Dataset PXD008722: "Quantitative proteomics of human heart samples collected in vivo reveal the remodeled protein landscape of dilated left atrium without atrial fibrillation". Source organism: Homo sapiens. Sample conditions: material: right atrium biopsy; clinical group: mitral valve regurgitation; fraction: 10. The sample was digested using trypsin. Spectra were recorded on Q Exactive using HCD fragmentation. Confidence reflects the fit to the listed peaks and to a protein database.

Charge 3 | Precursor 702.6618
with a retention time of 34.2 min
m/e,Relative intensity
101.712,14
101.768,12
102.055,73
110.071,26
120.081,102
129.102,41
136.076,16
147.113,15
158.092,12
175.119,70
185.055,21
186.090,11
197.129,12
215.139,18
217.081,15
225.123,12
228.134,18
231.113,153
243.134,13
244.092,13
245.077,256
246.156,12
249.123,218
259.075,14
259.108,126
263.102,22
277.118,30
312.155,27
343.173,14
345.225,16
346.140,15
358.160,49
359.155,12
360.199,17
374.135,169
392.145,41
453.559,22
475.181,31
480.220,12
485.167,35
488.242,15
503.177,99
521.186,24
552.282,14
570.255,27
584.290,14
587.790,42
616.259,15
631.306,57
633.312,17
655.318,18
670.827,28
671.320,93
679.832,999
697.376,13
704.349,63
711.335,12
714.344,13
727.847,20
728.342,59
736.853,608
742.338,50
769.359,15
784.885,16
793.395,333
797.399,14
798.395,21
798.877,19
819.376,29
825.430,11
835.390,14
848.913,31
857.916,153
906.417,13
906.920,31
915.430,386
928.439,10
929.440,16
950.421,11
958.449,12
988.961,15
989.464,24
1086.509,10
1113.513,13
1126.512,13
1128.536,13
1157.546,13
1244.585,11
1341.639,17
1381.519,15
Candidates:
  EFDELNPSAQRDAC(+57.02)LNAR, 0.99
Chemical formula: C86H136N28O32S | Theoretical neutral mass: 2104.9596 Da | Precursor mass error: +1.9 ppm | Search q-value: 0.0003 | From protein: Sarcoplasmic/endoplasmic reticulum calcium ATPase 2 (ATP2A2, P16615) | Order not fixed by the main ion series: A9-Q10, C14-L15
Labelled peaks:
102.055 → a1
120.081 → imm F
158.092 → y1-17
175.119 → y1
215.139 → internal-EL-28
217.081 → internal-DE-28
225.123 → internal-EL-18
228.134 → internal-LN
243.134 → internal-EL
245.077 → internal-DE
246.156 → y2
249.123 → a2
259.108 → b2-18
263.102 → internal-FD
277.118 → b2
343.173 → y3-17
358.160 → internal-DEL
360.199 → y3
374.135 → b3-18
392.145 → b3
488.242 → y8(2+)
503.177 → b4-18
521.186 → b4
587.790 → y10(2+)
616.259 → b5-18
631.306 → y11(2+)
633.312 → y5
655.318 → internal-PSAQRD
670.827 → y12-18(2+)
671.320 → y12-17(2+)
679.832 → y12(2+)
704.349 → y6
727.847 → y13-18(2+)
736.853 → y13(2+)
784.885 → y14-17(2+)
793.395 → y14(2+)
819.376 → y7
848.913 → y15-18(2+)
857.916 → y15(2+)
906.417 → y16-18(2+)
906.920 → y16-17(2+)
915.430 → y16(2+)
958.449 → y8-17
988.961 → y17(2+)
989.464 → y17(2+) 13C
1086.509 → y9-17
1157.546 → y10-17
1244.585 → y11-17
1341.639 → y12-17